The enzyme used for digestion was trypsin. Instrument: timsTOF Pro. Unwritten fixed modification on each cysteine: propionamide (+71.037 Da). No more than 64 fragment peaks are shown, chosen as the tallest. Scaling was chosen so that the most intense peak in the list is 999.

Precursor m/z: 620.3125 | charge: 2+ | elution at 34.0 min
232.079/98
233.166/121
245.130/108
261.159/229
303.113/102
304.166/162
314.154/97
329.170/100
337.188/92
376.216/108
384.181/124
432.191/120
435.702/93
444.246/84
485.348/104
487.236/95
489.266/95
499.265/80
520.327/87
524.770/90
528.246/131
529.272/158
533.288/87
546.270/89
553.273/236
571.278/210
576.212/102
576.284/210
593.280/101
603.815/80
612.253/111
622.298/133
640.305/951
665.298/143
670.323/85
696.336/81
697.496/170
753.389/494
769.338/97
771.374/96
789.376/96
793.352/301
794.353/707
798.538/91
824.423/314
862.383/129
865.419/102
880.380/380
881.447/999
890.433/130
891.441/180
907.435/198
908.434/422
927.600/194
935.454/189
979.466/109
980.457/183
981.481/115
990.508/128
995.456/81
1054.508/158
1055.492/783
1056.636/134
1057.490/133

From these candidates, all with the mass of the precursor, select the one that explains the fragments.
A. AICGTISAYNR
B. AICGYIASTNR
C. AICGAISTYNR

The answer is C. Compare the matched b and y ions: 4 for A, 4 for B and 8 for C.

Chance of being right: 99%
Identified fragments: 303.113 int CGA | 487.236 b5+ | 528.246 y9++ | 553.273 y4+ | 576.284 y10-NH3++ | 622.298 y5-H2O+ | 640.305 y5+ | 753.389 y6+ | 824.423 y7+ | 881.447 y8+ | 1055.492 y9+